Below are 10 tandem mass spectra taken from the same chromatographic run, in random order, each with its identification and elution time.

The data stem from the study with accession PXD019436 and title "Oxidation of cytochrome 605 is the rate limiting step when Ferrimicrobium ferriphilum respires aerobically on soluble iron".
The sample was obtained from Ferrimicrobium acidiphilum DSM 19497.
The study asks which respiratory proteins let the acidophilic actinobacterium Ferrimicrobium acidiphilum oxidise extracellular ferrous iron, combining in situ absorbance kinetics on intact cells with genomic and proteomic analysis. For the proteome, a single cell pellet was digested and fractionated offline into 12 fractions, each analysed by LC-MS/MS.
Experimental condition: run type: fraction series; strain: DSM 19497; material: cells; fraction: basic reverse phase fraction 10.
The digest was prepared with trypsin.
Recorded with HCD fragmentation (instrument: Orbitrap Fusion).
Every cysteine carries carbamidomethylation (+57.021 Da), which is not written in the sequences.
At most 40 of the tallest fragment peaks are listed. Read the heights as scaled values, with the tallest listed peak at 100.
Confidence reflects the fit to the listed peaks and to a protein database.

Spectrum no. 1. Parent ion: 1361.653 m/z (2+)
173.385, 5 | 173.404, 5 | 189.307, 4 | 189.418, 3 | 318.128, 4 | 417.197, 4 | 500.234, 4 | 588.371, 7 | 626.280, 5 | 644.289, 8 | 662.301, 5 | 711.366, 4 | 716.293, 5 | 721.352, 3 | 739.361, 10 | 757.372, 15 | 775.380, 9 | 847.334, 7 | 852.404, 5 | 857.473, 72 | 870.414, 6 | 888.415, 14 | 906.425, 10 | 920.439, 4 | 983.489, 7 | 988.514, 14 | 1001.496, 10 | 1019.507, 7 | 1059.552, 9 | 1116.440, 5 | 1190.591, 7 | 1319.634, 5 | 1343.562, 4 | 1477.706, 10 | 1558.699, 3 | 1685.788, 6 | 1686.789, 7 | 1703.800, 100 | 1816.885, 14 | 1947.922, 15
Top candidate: TTDVTGSIMLPEGTEMAMPGDNITIK, almost certain
Assigned peaks: y5 at 588.371 | y8 at 857.473 | y9 at 988.514 | y10 at 1059.552 | y11 at 1190.591 | y12 at 1319.634 | y14 at 1477.706 | y14++ at 739.361 | y16 at 1703.800 | y16++ at 852.404 | y17 at 1816.885 | y18 at 1947.922 | b3 at 318.128 | b4 at 417.197 | b7 at 662.301 | b8 at 775.380 | b9 at 906.425 | b10 at 1019.507 | y16-H2O at 1685.788 | b5-H2O at 500.234 | b7-H2O at 644.289 | b8-H2O at 757.372 | b9-H2O at 888.415 | b10-H2O at 1001.496 | y16-H2O M+1 at 1686.789
tR = 40.0 min

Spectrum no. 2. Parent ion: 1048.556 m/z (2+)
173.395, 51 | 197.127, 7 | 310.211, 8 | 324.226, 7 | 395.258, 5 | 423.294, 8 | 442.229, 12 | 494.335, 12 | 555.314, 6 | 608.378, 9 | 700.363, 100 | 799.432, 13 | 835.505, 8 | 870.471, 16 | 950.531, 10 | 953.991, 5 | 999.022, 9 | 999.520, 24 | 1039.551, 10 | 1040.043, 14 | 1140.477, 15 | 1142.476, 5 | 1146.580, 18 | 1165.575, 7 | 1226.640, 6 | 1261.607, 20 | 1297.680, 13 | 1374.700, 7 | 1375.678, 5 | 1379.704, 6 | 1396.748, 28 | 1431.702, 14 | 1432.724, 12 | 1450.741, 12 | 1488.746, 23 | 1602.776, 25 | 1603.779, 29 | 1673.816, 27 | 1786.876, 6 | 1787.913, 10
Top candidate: VPLLANGGLDFEAVPEEVAR, almost certain
Assigned peaks: y6 at 700.363 | y7 at 799.432 | y8 at 870.471 | y9 at 999.520 | y10 at 1146.580 | y11 at 1261.607 | y12 at 1374.700 | y13 at 1431.702 | y14 at 1488.746 | y15 at 1602.776 | y16 at 1673.816 | y19++ at 999.022 | b2 at 197.127 | b3 at 310.211 | b4 at 423.294 | b5 at 494.335 | b6 at 608.378 | b9 at 835.505 | b10 at 950.531 | b12 at 1226.640 | b13 at 1297.680 | b14 at 1396.748 | prec-H2O++ at 1039.551 | prec-NH3++ at 1040.043 | PLL internal at 324.226 | y15 M+1 at 1603.779
tR = 40.8 min

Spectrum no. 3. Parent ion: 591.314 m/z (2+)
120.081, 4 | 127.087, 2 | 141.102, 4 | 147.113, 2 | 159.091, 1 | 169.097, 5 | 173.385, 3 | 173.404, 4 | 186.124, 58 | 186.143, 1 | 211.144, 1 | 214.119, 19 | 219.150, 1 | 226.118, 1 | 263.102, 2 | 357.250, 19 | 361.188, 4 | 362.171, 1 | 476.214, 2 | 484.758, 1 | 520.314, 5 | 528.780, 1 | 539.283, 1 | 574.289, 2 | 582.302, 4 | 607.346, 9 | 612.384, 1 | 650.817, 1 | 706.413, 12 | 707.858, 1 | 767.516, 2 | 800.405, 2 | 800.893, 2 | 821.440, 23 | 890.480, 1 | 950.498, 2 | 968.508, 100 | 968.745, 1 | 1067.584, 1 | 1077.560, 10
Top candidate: NVFDVSYPIK, almost certain
Assigned peaks: y1 at 147.113 | y3 at 357.250 | y4 at 520.314 | y5 at 607.346 | y6 at 706.413 | y7 at 821.440 | y8 at 968.508 | y8++ at 484.758 | y9 at 1067.584 | b2 at 214.119 | b3 at 361.188 | b4 at 476.214 | y8-H2O at 950.498 | a2 at 186.124 | PI internal at 211.144 | FD internal at 263.102 | VFD internal at 362.171 | immonium F at 120.081
tR = 33.6 min

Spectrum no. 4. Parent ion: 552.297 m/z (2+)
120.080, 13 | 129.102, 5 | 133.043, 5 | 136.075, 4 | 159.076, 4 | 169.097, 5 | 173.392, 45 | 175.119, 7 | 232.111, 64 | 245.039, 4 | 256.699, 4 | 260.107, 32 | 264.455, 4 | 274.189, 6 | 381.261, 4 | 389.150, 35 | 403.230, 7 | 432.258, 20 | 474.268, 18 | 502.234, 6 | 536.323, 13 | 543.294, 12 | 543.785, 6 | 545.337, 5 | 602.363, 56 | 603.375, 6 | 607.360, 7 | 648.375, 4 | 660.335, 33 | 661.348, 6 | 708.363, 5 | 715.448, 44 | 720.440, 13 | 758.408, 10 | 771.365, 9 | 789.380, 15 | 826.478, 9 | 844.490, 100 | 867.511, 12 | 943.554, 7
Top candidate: CVELGIGSLR, almost certain
Assigned peaks: y1 at 175.119 | y4 at 432.258 | y5 at 545.337 | y6 at 602.363 | y7 at 715.448 | y8 at 844.490 | y9 at 943.554 | b2 at 260.107 | b3 at 389.150 | b4 at 502.234 | y8-H2O at 826.478 | a1 at 133.043 | a2 at 232.111 | prec-H2O++ at 543.294 | prec-NH3++ at 543.785
Another precursor seems to contribute: IATHILAFEGEAEVR [z=3] - y2 at 274.189 | y3 at 403.230 | y4 at 474.268 | b5 at 536.323 | y6 at 660.335 | b7 at 720.440 | y7 at 789.380 | b8 at 867.511
tR = 31.0 min

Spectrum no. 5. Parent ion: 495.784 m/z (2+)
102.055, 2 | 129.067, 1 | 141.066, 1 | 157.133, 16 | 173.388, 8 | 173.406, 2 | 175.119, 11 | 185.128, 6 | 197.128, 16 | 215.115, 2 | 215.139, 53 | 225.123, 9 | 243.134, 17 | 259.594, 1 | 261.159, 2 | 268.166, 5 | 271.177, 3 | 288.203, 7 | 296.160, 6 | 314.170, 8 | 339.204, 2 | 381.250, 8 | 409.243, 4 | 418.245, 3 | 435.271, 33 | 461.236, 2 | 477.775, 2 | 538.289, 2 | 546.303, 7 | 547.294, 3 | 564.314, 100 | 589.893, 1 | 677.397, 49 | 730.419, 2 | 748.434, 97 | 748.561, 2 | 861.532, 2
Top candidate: ELAIEFLR, almost certain
Assigned peaks: y1 at 175.119 | y2 at 288.203 | y3 at 435.271 | y4 at 564.314 | y5 at 677.397 | y5++ at 339.204 | y6 at 748.434 | b2 at 243.134 | b3 at 314.170 | y2-NH3 at 271.177 | y3-NH3 at 418.245 | y4-H2O at 546.303 | y6-H2O at 730.419 | b2-H2O at 225.123 | b3-H2O at 296.160 | b4-H2O at 409.243 | b5-H2O at 538.289 | a1 at 102.055 | a2 at 215.139 | LA-CO internal at 157.133 | LA internal at 185.128 | FL internal at 261.159 | AIEF internal at 461.236
tR = 36.4 min

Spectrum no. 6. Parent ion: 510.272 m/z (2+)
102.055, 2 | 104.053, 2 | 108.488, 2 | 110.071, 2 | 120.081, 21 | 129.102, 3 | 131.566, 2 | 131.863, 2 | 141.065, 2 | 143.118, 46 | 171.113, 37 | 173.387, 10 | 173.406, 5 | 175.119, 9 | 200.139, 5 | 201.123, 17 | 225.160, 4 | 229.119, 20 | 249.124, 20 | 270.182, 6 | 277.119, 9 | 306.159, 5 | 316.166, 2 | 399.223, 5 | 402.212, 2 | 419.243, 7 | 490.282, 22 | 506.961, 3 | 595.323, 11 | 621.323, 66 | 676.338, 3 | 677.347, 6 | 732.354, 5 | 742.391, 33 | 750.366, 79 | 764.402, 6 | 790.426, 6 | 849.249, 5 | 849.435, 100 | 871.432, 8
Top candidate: AVVEMALMR, almost certain
Assigned peaks: y1 at 175.119 | y2 at 306.159 | y3 at 419.243 | y4 at 490.282 | y5 at 621.323 | y6 at 750.366 | y7 at 849.435 | b2 at 171.113 | b3 at 270.182 | b4 at 399.223 | y3-NH3 at 402.212 | y6-H2O at 732.354 | a2 at 143.118 | VE-CO internal at 201.123 | VE internal at 229.119 | MAL internal at 316.166 | immonium E at 102.055 | immonium M at 104.053
tR = 30.9 min

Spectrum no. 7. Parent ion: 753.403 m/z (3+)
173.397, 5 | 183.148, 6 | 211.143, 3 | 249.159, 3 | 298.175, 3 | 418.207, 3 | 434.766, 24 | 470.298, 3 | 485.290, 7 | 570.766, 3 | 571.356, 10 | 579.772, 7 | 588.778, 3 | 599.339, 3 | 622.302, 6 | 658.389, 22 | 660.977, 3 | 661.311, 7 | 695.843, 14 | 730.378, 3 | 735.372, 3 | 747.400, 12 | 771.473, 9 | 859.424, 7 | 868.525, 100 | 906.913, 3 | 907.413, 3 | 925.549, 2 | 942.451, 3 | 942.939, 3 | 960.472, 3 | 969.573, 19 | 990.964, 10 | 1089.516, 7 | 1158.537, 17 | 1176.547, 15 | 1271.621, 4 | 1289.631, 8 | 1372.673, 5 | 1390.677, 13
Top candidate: KIDIEMETESLTPISPLSVR, almost certain
Assigned peaks: y5 at 571.356 | y6 at 658.389 | y7 at 771.473 | y8 at 868.525 | y8++ at 434.766 | y9 at 969.573 | y9++ at 485.290 | b4 at 470.298 | b5 at 599.339 | b6 at 730.378 | b7 at 859.424 | b8 at 960.472 | b9 at 1089.516 | b10 at 1176.547 | b10++ at 588.778 | b11 at 1289.631 | b12 at 1390.677 | b12++ at 695.843 | b10-H2O at 1158.537 | b10-H2O++ at 579.772 | b11-H2O at 1271.621 | b12-H2O at 1372.673 | prec-H2O+++ at 747.400 | PI-CO internal at 183.148 | PI internal at 211.143 | PIS internal at 298.175
tR = 37.4 min

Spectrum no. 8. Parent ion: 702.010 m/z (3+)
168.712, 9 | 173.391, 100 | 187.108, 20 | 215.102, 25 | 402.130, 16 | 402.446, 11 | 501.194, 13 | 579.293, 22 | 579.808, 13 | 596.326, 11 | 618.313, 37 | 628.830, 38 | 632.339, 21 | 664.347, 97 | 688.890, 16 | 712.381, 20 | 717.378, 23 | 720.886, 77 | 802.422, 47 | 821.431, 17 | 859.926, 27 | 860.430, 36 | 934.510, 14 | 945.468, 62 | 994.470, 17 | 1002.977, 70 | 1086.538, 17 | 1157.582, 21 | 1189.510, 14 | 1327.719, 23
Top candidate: VDGNDYIAVANLM[Oxidation]HELTGR, almost certain
Assigned peaks: y6 at 712.381 | y9 at 1086.538 | y10 at 1157.582 | y10++ at 579.293 | y11++ at 628.830 | y12++ at 664.347 | y13++ at 720.886 | y14++ at 802.422 | y15++ at 859.926 | y17++ at 945.468 | y18++ at 1002.977 | b2 at 215.102 | b5 at 501.194 | y13-CH4SO++ at 688.890 | y18-NH3++ at 994.470 | a2 at 187.108 | DGND internal at 402.130 | y15++ M+1 at 860.430
tR = 37.8 min

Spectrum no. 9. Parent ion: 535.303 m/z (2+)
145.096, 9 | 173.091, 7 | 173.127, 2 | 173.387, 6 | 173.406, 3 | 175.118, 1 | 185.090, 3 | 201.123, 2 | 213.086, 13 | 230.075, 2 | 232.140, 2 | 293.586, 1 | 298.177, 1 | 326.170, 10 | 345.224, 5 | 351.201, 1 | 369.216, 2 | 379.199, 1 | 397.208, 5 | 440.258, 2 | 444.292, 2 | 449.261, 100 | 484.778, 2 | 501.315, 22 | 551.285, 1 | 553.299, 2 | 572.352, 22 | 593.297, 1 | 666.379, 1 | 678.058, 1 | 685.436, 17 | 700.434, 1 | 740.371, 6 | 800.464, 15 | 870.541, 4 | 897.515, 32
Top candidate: TAPDLAGVLGR, almost certain
Assigned peaks: y1 at 175.118 | y2 at 232.140 | y3 at 345.224 | y4 at 444.292 | y5 at 501.315 | y6 at 572.352 | y7 at 685.436 | y8 at 800.464 | y9 at 897.515 | y9++ at 449.261 | y10++ at 484.778 | b2 at 173.091 | y9-H2O++ at 440.258 | b6-H2O at 551.285 | a2 at 145.096 | PD-CO internal at 185.090 | PD internal at 213.086 | PDL internal at 326.170 | APDL internal at 397.208 | PDLAGV internal at 553.299
tR = 31.6 min

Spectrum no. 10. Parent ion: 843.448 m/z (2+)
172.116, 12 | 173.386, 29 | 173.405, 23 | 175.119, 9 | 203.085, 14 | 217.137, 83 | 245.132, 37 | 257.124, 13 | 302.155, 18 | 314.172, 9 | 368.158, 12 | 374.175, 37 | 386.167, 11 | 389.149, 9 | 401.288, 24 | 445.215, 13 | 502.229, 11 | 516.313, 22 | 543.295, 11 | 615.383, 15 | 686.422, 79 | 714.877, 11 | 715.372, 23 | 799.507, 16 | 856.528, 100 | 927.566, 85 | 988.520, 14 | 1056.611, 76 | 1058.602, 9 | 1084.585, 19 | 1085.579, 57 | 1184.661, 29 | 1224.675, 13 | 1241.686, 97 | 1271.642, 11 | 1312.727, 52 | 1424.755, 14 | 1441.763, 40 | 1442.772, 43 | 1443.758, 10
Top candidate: MIEAGQEAGIAVDLLR, almost certain
Assigned peaks: y1 at 175.119 | y3 at 401.288 | y4 at 516.313 | y5 at 615.383 | y6 at 686.422 | y7 at 799.507 | y8 at 856.528 | y9 at 927.566 | y10 at 1056.611 | y11 at 1184.661 | y12 at 1241.686 | y13 at 1312.727 | y14 at 1441.763 | b2 at 245.132 | b3 at 374.175 | b4 at 445.215 | b5 at 502.229 | y12-NH3 at 1224.675 | y14-NH3 at 1424.755 | a2 at 217.137 | AGQ internal at 257.124 | IEA internal at 314.172 | EAGQ internal at 386.167 | y14 M+1 at 1442.772
tR = 38.3 min